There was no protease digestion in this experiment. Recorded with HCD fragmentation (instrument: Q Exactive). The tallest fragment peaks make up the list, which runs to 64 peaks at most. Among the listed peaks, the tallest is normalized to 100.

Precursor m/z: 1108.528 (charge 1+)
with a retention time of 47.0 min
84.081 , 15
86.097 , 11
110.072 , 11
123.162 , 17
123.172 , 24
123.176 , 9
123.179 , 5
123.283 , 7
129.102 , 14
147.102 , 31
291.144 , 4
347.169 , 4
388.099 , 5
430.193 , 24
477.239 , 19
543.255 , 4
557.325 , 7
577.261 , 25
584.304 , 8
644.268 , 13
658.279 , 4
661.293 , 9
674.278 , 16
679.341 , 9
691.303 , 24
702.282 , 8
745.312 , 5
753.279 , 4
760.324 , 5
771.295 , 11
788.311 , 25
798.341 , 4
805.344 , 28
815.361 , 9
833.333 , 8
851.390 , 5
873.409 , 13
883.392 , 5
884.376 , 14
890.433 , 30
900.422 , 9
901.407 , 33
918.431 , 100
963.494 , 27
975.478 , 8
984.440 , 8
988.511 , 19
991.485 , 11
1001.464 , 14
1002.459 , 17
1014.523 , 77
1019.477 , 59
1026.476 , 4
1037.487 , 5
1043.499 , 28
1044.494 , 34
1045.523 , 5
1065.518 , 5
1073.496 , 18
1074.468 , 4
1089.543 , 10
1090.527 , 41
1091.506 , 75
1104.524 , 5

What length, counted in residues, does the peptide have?
Number of residues: 10.

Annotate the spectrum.
- 918.431: b8
- 1091.506: prec-NH3
- 1019.477: b9
- 901.407: b8-NH3
- 890.433: a8
- 805.344: b7
- 577.261: b5
- 691.303: b6
- 430.193: b4
- 1002.459: b9-NH3
- 674.278: b6-NH3
- 84.081: imm. K-NH3
- 1001.464: b9-H2O
- 86.097: imm. L/I
- 991.485: a9
- 900.422: b8-H2O
- 679.341: y6
- 851.390: y8

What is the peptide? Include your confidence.
KEGDFNNLTA (secure)

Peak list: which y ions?
y6 and y8.

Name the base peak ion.
Peak at m/z 918.431, assigned b8: the first 8 residues (KEGDFNNL), charge 1+.